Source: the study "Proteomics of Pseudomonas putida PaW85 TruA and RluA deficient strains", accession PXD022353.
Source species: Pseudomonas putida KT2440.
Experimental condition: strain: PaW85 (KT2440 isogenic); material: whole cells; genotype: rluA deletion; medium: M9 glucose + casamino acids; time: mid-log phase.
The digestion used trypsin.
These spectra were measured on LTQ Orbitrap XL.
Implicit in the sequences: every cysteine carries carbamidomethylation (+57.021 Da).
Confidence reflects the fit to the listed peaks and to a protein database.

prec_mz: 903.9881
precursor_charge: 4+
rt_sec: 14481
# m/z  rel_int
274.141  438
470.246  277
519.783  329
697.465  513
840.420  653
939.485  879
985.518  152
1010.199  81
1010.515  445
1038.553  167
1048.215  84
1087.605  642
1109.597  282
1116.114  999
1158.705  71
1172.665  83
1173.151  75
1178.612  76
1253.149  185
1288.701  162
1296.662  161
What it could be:
#1 RGPITADEVVACLGPQSADLFSGLGYQIPLAIKR (good, 90%)
Modified residues: only the fixed ones
Formula: C161H262N44O48S
Precursor error: +2.7 ppm
Explained intensity: 72%
Cleavages seen: 9 of 33
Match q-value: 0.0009
Order not shown by the fragments: R1-E8, P15-L24, G25-I28, P29-R34
Peak annotations: y6 (697.465), y10 (1158.705), y20^2 (1087.605), y21^2 (1116.114), y22^2 (1172.665), b8 (840.420), b9 (939.485), b9^2 (470.246), b10 (1038.553), b10^2 (519.783), b11 (1109.597)